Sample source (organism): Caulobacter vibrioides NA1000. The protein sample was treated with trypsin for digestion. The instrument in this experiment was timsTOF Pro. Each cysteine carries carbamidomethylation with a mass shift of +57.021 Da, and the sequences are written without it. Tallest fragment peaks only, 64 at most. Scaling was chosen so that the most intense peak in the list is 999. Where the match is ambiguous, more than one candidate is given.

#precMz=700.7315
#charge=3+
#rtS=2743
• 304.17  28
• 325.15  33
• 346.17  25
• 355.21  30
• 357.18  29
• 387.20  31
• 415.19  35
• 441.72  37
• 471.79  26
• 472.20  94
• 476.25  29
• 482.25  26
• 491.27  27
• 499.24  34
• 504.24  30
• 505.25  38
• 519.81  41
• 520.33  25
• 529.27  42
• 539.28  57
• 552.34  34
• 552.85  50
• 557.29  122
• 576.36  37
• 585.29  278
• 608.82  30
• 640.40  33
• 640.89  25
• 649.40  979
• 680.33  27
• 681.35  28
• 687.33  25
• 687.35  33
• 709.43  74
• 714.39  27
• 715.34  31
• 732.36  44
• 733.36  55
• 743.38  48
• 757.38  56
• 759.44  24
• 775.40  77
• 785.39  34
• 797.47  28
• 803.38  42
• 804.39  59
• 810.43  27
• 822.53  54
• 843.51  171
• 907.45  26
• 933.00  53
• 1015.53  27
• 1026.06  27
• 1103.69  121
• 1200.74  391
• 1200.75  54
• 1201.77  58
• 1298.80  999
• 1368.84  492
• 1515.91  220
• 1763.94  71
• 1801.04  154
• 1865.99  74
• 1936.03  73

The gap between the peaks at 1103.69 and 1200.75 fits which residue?
The spacing of 97.06 matches proline (P), whose residue mass is 97.05.

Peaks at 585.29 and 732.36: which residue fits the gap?
The gap comes to 147.07. The residue that fits is phenylalanine (F), residue mass 147.07.

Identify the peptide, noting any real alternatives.
GELDGLFAPPPLAIAHQLIK (prob. 99%)

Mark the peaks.
355.21: y6++
415.19: b4+
472.20: b5+
552.34: y10++
557.29: a6+
585.29: b6+
640.89: y12-NH3++
649.40: y12++
709.43: y6+
732.36: b7+
775.40: a8+
785.39: b8-H2O+
803.38: b8+
822.53: y7+
843.51: y16++
1103.69: y10+
1200.75: y11+
1368.84: y13+
1515.91: y14+
1801.04: y17+

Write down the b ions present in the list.
b4, b5, b6, b7 and b8.

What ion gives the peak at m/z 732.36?
m/z 732.36, ion b7+, the first 7 residues (GELDGLF), charge 1+.